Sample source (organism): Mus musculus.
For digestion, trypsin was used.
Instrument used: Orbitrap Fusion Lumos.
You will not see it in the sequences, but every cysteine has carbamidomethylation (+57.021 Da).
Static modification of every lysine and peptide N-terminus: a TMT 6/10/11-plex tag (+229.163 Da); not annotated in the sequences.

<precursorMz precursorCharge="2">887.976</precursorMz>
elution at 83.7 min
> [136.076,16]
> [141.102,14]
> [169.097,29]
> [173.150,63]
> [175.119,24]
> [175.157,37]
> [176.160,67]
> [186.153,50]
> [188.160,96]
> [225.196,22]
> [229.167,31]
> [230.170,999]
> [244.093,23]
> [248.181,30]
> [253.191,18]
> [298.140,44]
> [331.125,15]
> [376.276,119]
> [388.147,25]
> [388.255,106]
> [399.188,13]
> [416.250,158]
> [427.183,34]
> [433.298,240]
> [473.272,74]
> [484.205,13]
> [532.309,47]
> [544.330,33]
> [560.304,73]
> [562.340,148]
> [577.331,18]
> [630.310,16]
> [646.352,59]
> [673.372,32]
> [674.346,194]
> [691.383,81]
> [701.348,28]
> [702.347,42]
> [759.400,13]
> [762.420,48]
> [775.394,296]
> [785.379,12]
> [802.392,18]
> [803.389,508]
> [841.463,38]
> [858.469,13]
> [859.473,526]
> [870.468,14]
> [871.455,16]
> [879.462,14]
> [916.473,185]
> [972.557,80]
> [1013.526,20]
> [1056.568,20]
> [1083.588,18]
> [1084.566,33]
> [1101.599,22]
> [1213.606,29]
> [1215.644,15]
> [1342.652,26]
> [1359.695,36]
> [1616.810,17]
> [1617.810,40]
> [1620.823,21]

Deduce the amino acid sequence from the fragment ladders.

Precursor at m/z 887.976 and 2+, hence neutral mass 1773.937 Da.

Series: y; read from: C-terminus; start: water plus a proton (19.018):
y1 376.276: +357.258 = K(+229.16)
y2 433.298: +57.022 = G
y3 562.340: +129.042 = E
y4 691.383: +129.043 = E
y5 762.420: +71.037 = A
y6 859.473: +97.053 = P
y7 972.557: +113.084 = L/I
y8 1101.599: +129.042 = E
y9 1215.644: +114.045 = N
y11 1359.695: +144.051 = a gap consistent with G + S
The whole peptide (MH+) lies 415.25 above the last y ion, matching W with the terminal +229.16

b series | from N-terminus | start H+ (1.007):
b1 416.250: +415.243 = W with the terminal +229.16
b2 473.272: +57.022 = G
b3 560.304: +87.032 = S
b4 674.346: +114.042 = N
b5 803.389: +129.043 = E
b6 916.473: +113.084 = L/I
b7 1013.526: +97.053 = P
b8 1084.566: +71.040 = A
b9 1213.606: +129.040 = E
b10 1342.652: +129.046 = E
Taking water and the last b ion from MH+ leaves 414.28 = a gap consistent with G + K(+229.16)

Result: WGSNELPAEEGK, 1773.930 Da (calculated). These steps cannot tell L from I.

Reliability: 99%
Fragment ions: internal-PA-CO at 141.102, internal-PA at 169.097, cleaved tag at 230.170, internal-NE at 244.093, internal-PAE at 298.140, internal-SNE at 331.125, y1 at 376.276, internal-GSNE at 388.147, a1 at 388.255, b1 at 416.250, internal-PAEE at 427.183, y2 at 433.298, b2 at 473.272, internal-PAEEG at 484.205, a3 at 532.309, y3-H2O at 544.330, b3 at 560.304, y3 at 562.340, a4 at 646.352, y4-H2O at 673.372, b4 at 674.346, y4 at 691.383, y5 at 762.420, a5 at 775.394, b5-H2O at 785.379, b5 at 803.389, y6-H2O at 841.463, y6 at 859.473, precursor-NH3(2+) at 879.462, b6 at 916.473, y7 at 972.557, b7 at 1013.526, a8 at 1056.568, y8-H2O at 1083.588, b8 at 1084.566, y8 at 1101.599, b9 at 1213.606, y9 at 1215.644, b10 at 1342.652, y11 at 1359.695